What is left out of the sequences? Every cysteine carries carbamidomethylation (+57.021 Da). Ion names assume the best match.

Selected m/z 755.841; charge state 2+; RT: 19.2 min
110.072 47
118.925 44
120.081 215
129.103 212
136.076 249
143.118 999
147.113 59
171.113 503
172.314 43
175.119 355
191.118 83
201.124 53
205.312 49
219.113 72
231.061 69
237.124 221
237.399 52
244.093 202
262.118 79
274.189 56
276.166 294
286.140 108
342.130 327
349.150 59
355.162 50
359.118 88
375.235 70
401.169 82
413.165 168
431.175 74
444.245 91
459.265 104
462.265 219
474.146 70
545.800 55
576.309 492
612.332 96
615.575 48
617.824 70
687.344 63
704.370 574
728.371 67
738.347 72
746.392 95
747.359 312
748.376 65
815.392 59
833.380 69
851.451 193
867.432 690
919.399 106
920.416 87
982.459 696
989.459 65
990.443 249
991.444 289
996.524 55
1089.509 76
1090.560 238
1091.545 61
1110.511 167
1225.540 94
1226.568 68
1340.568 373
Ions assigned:
mz,ion
136.08,imm(Y)
143.12,a2
171.11,b2
175.12,y1
201.12,internal VT
231.06,internal DD
244.09,internal DQ
276.17,y2
286.14,b3
359.12,internal DDQ
375.24,y3
401.17,b4
462.27,y4
474.15,internal DDQD
576.31,y5
687.34,y6-NH3
704.37,y6
867.43,y7
982.46,y8
1110.51,y9
1225.54,y10
1340.57,y11
Sequence: GIDDQDYQNSVTR (99%)
Monoisotopic mass: 1509.6696 Da | Explained intensity: 59% | Cleavages seen: 11 of 12 | Protein match: Phosphatidylinositol 5-phosphate 4-kinase type-2 beta (PIP4K2B, P78356) | Measured neutral mass: 1509.667 Da | Stretches of unproven order: G1-I2

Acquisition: The specimen is from Homo sapiens. Deep proteome profiling of two hepatocellular carcinoma cell lines, Hep3B and MHCC97H, for the Chinese Human Proteome Project covering chromosomes 1, 8 and 20. Each cell line lysate was digested and separated into 24 fractions, and each was analysed in two technical replicates. The sample: run type: fraction series; strain: Hep3B; material: cells; health: hepatocellular carcinoma; method: Q Exactive, data-dependent LC-MS/MS; fraction: fraction 17. Peptide fragmentation: HCD.